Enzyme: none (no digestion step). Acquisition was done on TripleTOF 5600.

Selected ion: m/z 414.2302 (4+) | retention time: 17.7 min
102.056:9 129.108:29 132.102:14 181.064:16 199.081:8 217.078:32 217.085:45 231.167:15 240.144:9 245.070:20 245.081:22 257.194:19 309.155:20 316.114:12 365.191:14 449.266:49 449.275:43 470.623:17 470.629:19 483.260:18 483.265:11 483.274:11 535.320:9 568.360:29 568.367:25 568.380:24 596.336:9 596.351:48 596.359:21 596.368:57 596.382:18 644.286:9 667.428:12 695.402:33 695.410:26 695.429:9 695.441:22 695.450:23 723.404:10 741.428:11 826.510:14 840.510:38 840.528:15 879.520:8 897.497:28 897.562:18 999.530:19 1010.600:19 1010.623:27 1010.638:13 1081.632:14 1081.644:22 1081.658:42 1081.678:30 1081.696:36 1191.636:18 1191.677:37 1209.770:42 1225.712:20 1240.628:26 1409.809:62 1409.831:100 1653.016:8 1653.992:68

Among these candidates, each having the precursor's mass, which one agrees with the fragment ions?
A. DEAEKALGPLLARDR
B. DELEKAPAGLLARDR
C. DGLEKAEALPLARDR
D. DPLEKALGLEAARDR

A. How many b and y ions does each candidate match? 11 for A, 3 for B, 2 for C and 0 for D.

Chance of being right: 99%
Fragment assignments:
102.056 immonium E
217.085 a2
245.081 b2
316.114 b3
449.266 y8 2+
470.623 y13 3+
596.336 b12-NH3 2+
596.368 y11-H2O 2+
644.286 b6
840.510 y7
879.520 y8-H2O
897.497 y8
1010.600 y9
1081.644 y10
1191.636 b12-NH3
1209.770 y11
1409.831 y13